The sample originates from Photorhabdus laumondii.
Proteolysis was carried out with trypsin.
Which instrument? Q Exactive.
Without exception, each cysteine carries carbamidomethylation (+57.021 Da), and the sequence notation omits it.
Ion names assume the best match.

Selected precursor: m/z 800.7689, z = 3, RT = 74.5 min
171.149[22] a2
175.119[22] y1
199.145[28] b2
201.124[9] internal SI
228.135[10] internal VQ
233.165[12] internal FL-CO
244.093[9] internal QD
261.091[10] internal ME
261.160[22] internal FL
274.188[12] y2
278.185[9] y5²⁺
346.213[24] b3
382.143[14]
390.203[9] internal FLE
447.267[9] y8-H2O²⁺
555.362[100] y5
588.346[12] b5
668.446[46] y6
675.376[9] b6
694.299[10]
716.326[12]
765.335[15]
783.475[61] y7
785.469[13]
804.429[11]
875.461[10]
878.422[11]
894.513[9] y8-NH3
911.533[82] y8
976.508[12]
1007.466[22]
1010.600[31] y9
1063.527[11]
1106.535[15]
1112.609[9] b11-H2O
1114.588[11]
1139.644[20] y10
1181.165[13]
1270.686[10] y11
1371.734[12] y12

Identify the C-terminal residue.
Arginine, symbol R.

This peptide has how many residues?
The peptide has 22 residues.

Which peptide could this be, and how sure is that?
VVFLESPGSITMEVQDIPAIVR
Estimated probability: 99%
Other candidates: none found

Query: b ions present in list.
b2, b3, b5 and b6.

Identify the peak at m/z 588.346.
The peak at m/z 588.346 belongs to b5, i.e. the first 5 residues (VVFLE), charge 1+.

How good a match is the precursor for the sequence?
m/z calculated: 800.7663. Resulting error: +3.3 ppm.